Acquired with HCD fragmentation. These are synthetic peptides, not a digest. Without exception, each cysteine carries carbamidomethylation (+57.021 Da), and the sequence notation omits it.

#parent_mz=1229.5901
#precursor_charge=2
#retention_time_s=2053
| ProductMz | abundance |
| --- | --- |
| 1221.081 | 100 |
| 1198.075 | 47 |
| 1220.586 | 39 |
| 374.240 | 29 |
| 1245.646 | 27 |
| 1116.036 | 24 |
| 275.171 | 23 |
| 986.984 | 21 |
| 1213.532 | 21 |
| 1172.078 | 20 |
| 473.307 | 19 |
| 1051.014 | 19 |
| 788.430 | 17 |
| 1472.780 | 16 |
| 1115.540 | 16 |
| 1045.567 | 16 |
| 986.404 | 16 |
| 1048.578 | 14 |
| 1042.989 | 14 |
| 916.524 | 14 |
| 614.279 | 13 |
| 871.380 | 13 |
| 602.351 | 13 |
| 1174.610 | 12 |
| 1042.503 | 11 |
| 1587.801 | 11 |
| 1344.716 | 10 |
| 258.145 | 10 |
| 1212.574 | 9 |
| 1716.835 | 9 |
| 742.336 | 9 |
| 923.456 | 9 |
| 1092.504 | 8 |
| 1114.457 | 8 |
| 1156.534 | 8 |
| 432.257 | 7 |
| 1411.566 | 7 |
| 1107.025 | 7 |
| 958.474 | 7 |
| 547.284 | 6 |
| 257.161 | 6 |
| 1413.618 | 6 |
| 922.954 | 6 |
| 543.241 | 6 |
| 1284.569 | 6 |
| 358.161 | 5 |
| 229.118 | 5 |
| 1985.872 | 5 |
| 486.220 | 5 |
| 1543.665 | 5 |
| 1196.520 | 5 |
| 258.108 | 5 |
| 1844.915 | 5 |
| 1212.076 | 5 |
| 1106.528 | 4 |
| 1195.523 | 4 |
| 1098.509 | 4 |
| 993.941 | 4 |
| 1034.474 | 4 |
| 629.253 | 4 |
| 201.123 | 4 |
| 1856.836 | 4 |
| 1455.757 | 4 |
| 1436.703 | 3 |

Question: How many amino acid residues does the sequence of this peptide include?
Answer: Its length is 21 residues.

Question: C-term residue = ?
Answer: K, lysine.

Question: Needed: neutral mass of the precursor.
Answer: That works out to 2457.166 Da: (m/z − 1.00728) × 2.

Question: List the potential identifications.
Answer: {"DLEQGAQEDQVAEEKWEVVQK": 0.99}

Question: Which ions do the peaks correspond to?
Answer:
m/z 1221.081: p-NH3(2+)
m/z 1220.586: p-H2O(2+)
m/z 374.240: y(3)
m/z 1245.646: y(10)
m/z 1116.036: y(19)(2+) M+1
m/z 275.171: y(2)
m/z 986.984: y(17)(2+)
m/z 1213.532: b(11)
m/z 1172.078: y(20)(2+)
m/z 473.307: y(4)
m/z 1051.014: y(18)(2+)
m/z 788.430: y(6)
m/z 1472.780: y(12)
m/z 1115.540: y(19)(2+)
m/z 1045.567: y(8)
m/z 986.404: b(9)
m/z 916.524: y(7)
m/z 614.279: b(6)
m/z 871.380: b(8)
m/z 602.351: y(5)
m/z 1174.610: y(9)
m/z 1042.503: y(18)-NH3(2+)
m/z 1587.801: y(13)
m/z 1344.716: y(11)
m/z 258.145: y(2)-NH3
m/z 1716.835: y(14)
m/z 742.336: b(7)
m/z 923.456: y(15)(2+) M+1
m/z 1092.504: b(19)(2+)
m/z 1114.457: b(10)
m/z 1156.534: b(20)(2+)
m/z 1107.025: y(19)-NH3(2+)
m/z 958.474: y(16)(2+)
m/z 257.161: y(2)-H2O
m/z 1413.618: b(13)
m/z 922.954: y(15)(2+)
m/z 543.241: b(5)
m/z 1284.569: b(12)
m/z 358.161: b(3)
m/z 229.118: b(2)
m/z 1985.872: b(17)
m/z 486.220: b(4)
m/z 1196.520: b(11)-H2O M+1
m/z 258.108: int. EQ
m/z 1844.915: y(15)
m/z 1106.528: y(19)-H2O(2+)
m/z 1195.523: b(11)-H2O
m/z 201.123: a(2)
m/z 1856.836: b(16)
m/z 1455.757: y(12)-NH3